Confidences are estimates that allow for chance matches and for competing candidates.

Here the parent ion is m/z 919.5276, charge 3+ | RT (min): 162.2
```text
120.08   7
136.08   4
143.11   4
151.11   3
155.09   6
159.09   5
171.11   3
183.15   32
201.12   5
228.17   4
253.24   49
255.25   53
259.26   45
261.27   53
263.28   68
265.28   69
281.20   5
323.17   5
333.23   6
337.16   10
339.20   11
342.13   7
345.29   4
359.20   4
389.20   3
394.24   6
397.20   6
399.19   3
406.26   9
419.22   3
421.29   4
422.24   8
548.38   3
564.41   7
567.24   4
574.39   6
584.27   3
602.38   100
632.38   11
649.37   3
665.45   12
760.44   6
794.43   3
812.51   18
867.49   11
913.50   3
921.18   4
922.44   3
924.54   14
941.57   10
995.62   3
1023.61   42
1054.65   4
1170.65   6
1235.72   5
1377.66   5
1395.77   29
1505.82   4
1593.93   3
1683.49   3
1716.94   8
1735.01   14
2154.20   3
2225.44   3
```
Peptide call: (+304.21)-TPVPPAGVPLQPEDLEFTK(+304.21)L
Confidence: confident
Calculated monoisotopic mass: 2755.5657 Da | Precursor mass error: -1.7 ppm | Protein match: Cytochrome b-c1 complex subunit 2, mitochondrial (LOC100750822, G3IGA2) | Location: 24-43 | Protein's organism: Cricetulus griseus | Specificity: one end was not made by the enzyme | Order not shown by the fragments: P2-V3, P4-G7, P9-Q11, P12-D14, K19-L20
Explained peaks: 120.08 (imm F), 333.23 (y(3)++), 339.20 (internal PLQ), 342.13 (internal PED), 406.26 (b(1)), 422.24 (internal PPAGV), 564.41 (y(2)), 574.39 (a(3)), 602.38 (b(3)), 665.45 (y(3)), 812.51 (y(4)), 867.49 (y(12)++), 924.54 (b(7)), 941.57 (y(5)), 995.62 (a(8)), 1023.61 (b(8)), 1054.65 (y(6)), 1395.77 (y(9)), 1505.82 (y(10)-H2O), 1716.94 (y(12)-NH3)

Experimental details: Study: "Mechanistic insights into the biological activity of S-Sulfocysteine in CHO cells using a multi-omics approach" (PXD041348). organism=Cricetulus griseus. The sample: run type: fraction series; strain: CHO-K1 GS; material: cells; extract: tryptic peptides, high pH reversed-phase fraction; fraction: fraction 3. The protease here was trypsin. The experiment used timsTOF Pro as its mass spectrometer.